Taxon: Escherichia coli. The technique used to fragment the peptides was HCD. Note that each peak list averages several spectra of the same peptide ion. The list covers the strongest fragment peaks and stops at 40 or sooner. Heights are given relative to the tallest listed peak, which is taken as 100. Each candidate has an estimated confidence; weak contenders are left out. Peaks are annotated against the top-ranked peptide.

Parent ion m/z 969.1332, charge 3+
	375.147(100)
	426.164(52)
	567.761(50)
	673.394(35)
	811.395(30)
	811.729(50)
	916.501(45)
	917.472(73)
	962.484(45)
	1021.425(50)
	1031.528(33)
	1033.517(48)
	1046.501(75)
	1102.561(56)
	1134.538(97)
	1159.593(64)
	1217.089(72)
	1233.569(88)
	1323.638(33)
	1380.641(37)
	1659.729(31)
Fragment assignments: 673.394 y6, 962.484 y9, 1033.517 y10, 1021.425 b9, 1134.538 b10, 567.761 b10++, 1233.569 b11, 1380.641 b12, 426.164 int. FYD
Best hit: RYAEEGADELVFYDITASSDGRVVDK
Estimated confidence: very likely
Modifications: none
Formula: C126H193N33O46
Cleavages seen: 7 of 25
Protein: Imidazole glycerol phosphate synthase subunit HisF (hisF, P60664)
Species: Escherichia coli